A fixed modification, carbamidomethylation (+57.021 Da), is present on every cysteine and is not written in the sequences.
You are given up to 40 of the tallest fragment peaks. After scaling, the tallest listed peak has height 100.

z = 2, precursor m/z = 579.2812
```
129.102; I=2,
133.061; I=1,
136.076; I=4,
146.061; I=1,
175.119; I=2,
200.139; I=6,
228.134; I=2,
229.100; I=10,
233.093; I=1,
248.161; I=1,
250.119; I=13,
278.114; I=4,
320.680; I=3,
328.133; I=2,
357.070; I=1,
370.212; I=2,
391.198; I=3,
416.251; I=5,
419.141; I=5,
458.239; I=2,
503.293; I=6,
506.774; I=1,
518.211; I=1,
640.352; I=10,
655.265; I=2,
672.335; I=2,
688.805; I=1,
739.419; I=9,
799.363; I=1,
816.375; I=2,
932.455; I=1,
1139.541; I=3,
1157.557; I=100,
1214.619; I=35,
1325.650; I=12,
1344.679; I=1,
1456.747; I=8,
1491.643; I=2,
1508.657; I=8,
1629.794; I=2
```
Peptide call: EVDSSHEKAR
Chance of being right: 90%
PTMs: none; Calculated monoisotopic mass: 1156.5473 Da; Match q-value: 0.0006; Protein: Biorientation of chromosomes in cell division protein 1-like 1 (BOD1L1, Q8NFC6); Residues: 1047-1056; Protein's organism: Homo sapiens; Observed mass: 1156.548 Da
Fragment annotation: 175.12 = y(1), 320.68 = y(5)^2, 328.13 = b(6)^2, 503.29 = y(4), 518.21 = b(5), 640.35 = y(5), 655.27 = b(6), 1157.56 = precursor

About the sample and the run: Species: Homo sapiens. The study identifies interaction partners of the ER protein PDZD8 and of Protrudin (ZFYVE27) to characterise an ER–late endosome membrane contact site. Endogenous proteins were immunoprecipitated from crosslinked HCT116 cells with anti-PDZD8 or anti-Protrudin antibodies, or without antibody as control, in three biological replicates each, and analysed by label-free mass spectrometry. Conditions of this sample: strain: HCT116; material: cells; treatment: DSP crosslinking; extract: immunoprecipitation, on-bead tryptic digest. The peptides result from digestion with trypsin. Instrument used: Q Exactive Plus. Note that fragments of known charge are reported as if singly charged.